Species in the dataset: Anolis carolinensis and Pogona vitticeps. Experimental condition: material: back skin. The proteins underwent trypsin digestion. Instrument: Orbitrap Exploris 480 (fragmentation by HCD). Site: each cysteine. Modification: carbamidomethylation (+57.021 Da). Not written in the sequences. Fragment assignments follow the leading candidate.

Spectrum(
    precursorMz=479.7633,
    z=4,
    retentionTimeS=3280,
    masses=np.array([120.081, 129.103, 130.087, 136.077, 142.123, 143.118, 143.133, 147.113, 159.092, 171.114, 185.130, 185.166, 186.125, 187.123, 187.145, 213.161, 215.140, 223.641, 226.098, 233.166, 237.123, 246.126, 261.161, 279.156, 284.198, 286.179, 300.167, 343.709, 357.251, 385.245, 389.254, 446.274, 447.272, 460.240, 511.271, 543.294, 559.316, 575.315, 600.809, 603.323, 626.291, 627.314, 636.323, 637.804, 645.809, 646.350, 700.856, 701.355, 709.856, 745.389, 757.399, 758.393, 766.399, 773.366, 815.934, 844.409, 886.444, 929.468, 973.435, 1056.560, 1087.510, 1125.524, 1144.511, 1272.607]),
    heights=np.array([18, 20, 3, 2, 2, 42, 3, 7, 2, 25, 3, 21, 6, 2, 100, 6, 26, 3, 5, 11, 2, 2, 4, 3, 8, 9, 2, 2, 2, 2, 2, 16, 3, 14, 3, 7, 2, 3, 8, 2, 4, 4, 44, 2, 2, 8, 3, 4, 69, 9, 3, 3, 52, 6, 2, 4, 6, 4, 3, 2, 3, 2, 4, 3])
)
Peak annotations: [(147.113, "y1 +K"), (389.254, "y4 +GGK"), (446.274, "y5 +G"), (223.641, "y5^2+"), (575.315, "y6 +E"), (646.350, "y7 +A"), (929.468, "y10 +PAD"), (543.294, "y11^2+ +R"), (600.809, "y12^2+ +D"), (636.323, "y13^2+ +A"), (709.856, "y14^2+ +F"), (766.399, "y15^2+ +L"), (511.271, "y15^3+"), (815.934, "y16^2+ +V"), (215.140, "b2 +TL"), (286.179, "b3 +A"), (385.245, "b4 +V"), (129.103, "y1-18"), (130.087, "y1-17"), (279.156, "y6-18^2+"), (627.314, "y13-18^2+"), (700.856, "y14-18^2+"), (757.399, "y15-18^2+"), (187.145, "a2"), (357.251, "a4"), (143.118, "internal-AV-28"), (171.114, "internal-AV"), (185.130, "internal-LA"), (185.166, "internal-VL-28"), (186.125, "internal-GK"), (213.161, "internal-VL"), (233.166, "internal-LF-28"), (261.161, "internal-LF"), (284.198, "internal-LAV"), (300.167, "internal-GGGK"), (120.081, "F immonium"), (701.355, "y14-18^2+ iso1")]
Proposed peptide: TLAVLFADRPADAEGGGKK
Confidence: high, 99%
Alternatives: none in contention
PTMs: none; Formula: C84H138N24O27; Calculated mass: 1915.0163 Da; Share of listed intensity explained: 85%; Cleavages seen: 13 of 18; Protein: Myosin-4-like (LOC110075078, A0A6J0SZ37); Precursor neutral mass: 1915.024 Da